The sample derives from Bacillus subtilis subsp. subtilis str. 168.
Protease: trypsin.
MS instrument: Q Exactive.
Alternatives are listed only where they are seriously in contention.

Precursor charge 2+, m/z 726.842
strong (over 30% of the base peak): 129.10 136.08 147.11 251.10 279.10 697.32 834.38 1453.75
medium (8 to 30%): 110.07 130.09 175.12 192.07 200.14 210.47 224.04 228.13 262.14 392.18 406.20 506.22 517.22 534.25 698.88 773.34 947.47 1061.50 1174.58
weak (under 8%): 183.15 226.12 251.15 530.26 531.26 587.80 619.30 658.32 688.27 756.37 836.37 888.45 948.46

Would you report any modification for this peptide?
No reportable modification.

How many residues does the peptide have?
Residues: 12.

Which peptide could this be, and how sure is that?
DYLNIHYQGSDK - 99%

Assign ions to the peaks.
ion	m/z
y1	147.11
y2	262.14
y4	406.20
y5	534.25
y6	697.32
y7	834.38
y8	947.47
y9	1061.50
y9++	531.26
y10	1174.58
y10++	587.80
b2	279.10
b3	392.18
b4	506.22
b5	619.30
b6	756.37
y1-H2O	129.10
y1-NH3	130.09
y5-NH3	517.22
a2	251.10
internal LN-CO	200.14
internal LN	228.13
internal IH	251.15
imm H	110.07
imm Y	136.08